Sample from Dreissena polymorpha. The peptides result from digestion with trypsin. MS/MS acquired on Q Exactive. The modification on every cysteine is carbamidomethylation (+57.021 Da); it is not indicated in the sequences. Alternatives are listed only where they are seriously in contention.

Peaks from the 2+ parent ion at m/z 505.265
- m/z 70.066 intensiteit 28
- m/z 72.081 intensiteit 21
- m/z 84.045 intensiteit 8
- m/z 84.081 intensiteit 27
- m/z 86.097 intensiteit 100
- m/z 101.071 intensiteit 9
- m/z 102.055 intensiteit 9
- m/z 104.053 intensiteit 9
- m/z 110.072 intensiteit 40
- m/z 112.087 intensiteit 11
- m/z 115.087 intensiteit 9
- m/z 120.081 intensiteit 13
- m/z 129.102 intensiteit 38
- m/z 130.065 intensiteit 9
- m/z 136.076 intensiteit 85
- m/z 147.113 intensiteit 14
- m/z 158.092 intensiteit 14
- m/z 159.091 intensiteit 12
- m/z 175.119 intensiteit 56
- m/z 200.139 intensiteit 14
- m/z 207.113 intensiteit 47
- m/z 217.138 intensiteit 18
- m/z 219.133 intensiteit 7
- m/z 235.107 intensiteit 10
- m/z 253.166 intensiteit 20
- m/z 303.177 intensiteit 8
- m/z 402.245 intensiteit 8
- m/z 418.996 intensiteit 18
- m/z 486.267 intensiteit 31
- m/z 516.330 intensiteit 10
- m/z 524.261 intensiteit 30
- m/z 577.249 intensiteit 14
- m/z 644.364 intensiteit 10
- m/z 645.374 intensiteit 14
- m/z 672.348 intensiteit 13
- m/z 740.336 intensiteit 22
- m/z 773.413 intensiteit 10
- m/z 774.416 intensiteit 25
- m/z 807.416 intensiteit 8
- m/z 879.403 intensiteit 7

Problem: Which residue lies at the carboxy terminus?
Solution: R, that is, arginine.

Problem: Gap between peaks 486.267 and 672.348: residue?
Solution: Peak-to-peak difference 186.081; matches tryptophan (W), residue mass 186.079.

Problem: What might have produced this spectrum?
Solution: IRTDWYR (confident, 98%)

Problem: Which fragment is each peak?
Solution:
mz,ion
86.097,imm. L/I
136.076,imm. Y
175.119,y1
486.267,b4
524.261,y3
740.336,y5
253.166,b2-NH3
158.092,y1-NH3
672.348,b5
159.091,imm. W
112.087,imm. R-NH3
879.403,y6-NH3

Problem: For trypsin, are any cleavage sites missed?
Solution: 1 altogether: after R2.

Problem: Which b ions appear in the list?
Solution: b4 and b5.

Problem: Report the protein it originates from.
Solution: Cytochrome b (CYTB, A0A1P8NLW1), residues 3 to 9.

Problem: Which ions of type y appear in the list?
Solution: y1, y3 and y5.